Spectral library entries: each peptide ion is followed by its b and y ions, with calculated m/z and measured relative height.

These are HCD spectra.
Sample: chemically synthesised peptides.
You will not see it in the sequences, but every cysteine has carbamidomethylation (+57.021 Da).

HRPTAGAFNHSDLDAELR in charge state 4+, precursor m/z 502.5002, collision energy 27
mz 175.119 abund 11 y1
mz 246.638 abund 5 b4++
mz 282.156 abund 8 b5++
mz 288.203 abund 57 y2
mz 294.167 abund 11 b2
mz 310.667 abund 8 b6++
mz 346.185 abund 16 b7++
mz 363.849 abund 54 b10+++
mz 392.860 abund 51 b11+++
mz 417.246 abund 11 y3
mz 419.720 abund 19 b8++
mz 431.202 abund 100 b12+++
mz 463.225 abund 5 y12+++
mz 468.897 abund 16 b13+++
mz 476.741 abund 81 b9++
mz 488.283 abund 41 y4
mz 492.268 abund 5 b4
mz 507.239 abund 49 b14+++
mz 528.259 abund 16 y9++
mz 530.918 abund 8 b15+++
mz 545.271 abund 11 b10++
mz 563.305 abund 5 b5
mz 571.945 abund 5 y16+++
mz 573.933 abund 8 b16+++
mz 585.281 abund 5 y10++
mz 603.310 abund 49 y5
mz 620.326 abund 8 b6
mz 623.978 abund 8 y17+++
mz 646.300 abund 16 b12++
mz 658.815 abund 5 y11++
mz 691.363 abund 14 b7
mz 694.334 abund 5 y12++
mz 702.842 abund 5 b13++
mz 716.394 abund 38 y6
mz 722.844 abund 14 y13++
mz 758.363 abund 5 y14++
mz 760.355 abund 24 b14++
mz 795.874 abund 19 b15++
mz 831.421 abund 57 y7
mz 838.432 abund 8 b8
mz 860.395 abund 5 b16++
mz 918.453 abund 51 y8
mz 952.475 abund 5 b9

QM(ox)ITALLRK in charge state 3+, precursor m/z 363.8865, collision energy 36
mz 147.113 abund 11 y1
mz 208.653 abund 4 y3++
mz 265.195 abund 12 y4++
mz 276.101 abund 12 b2
mz 300.713 abund 7 y5++
mz 303.214 abund 24 y2
mz 351.237 abund 8 y6++
mz 389.185 abund 3 b3
mz 416.298 abund 100 y3
mz 529.382 abund 70 y4
mz 600.419 abund 51 y5
mz 701.467 abund 46 y6
mz 814.551 abund 1 y7

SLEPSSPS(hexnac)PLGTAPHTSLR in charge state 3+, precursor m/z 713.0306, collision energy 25
mz 175.119 abund 11 y1
mz 201.123 abund 100 b2
mz 330.166 abund 51 b3
mz 427.219 abund 3 b4
mz 470.254 abund 3 y9++
mz 476.283 abund 5 y4
mz 514.251 abund 3 b5
mz 575.322 abund 23 y11++
mz 601.283 abund 13 b6
mz 710.394 abund 41 y6
mz 768.904 abund 26 y13++
mz 781.432 abund 13 y7
mz 812.420 abund 5 y14++
mz 882.479 abund 7 y8
mz 904.463 abund 74 y16++
mz 939.501 abund 21 y9
mz 968.984 abund 10 y17++
mz 1149.637 abund 11 y11

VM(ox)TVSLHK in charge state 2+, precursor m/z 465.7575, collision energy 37
mz 147.113 abund 34 y1
mz 247.111 abund 25 b2
mz 284.172 abund 100 y2
mz 348.159 abund 16 b3
mz 397.256 abund 16 y3
mz 416.223 abund 4 y7++
mz 484.288 abund 56 y4
mz 583.356 abund 37 y5
mz 684.404 abund 60 y6
mz 831.439 abund 11 y7

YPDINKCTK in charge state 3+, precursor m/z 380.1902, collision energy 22
mz 382.210 abund 3 y6++
mz 408.191 abund 2 y3
mz 439.724 abund 9 y7++
mz 488.250 abund 100 y8++
mz 536.286 abund 1 y4
mz 650.329 abund 2 y5
mz 763.413 abund 2 y6
mz 878.440 abund 2 y7

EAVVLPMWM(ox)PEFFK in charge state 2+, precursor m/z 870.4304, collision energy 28
mz 147.113 abund 1 y1
mz 201.087 abund 14 b2
mz 294.181 abund 2 y2
mz 300.155 abund 41 b3
mz 399.224 abund 39 b4
mz 441.250 abund 2 y3
mz 512.308 abund 16 b5
mz 614.780 abund 23 y9++
mz 667.345 abund 17 y5
mz 671.322 abund 11 y10++
mz 814.380 abund 5 y6
mz 1000.460 abund 5 y7
mz 1131.500 abund 3 y8
mz 1228.553 abund 100 y9
mz 1341.637 abund 15 y10
mz 1440.705 abund 5 y11

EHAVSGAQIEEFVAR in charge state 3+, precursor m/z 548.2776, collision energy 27
mz 175.119 abund 22 y1
mz 219.111 abund 1 b4++
mz 246.156 abund 24 y2
mz 246.650 abund 3 y4++
mz 267.109 abund 7 b2
mz 326.656 abund 21 b7++
mz 338.146 abund 12 b3
mz 345.224 abund 21 y3
mz 375.693 abund 2 y6++
mz 390.685 abund 20 b8++
mz 432.235 abund 7 y7++
mz 437.214 abund 13 b4
mz 447.227 abund 6 b9++
mz 492.293 abund 59 y4
mz 511.749 abund 4 b10++
mz 576.270 abund 3 b11++
mz 581.268 abund 21 b6
mz 621.336 abund 76 y5
mz 652.305 abund 48 b7
mz 750.378 abund 100 y6
mz 780.363 abund 79 b8
mz 863.462 abund 40 y7
mz 893.448 abund 10 b9
mz 991.521 abund 2 y8
mz 1022.490 abund 2 b10
mz 1151.533 abund 1 b11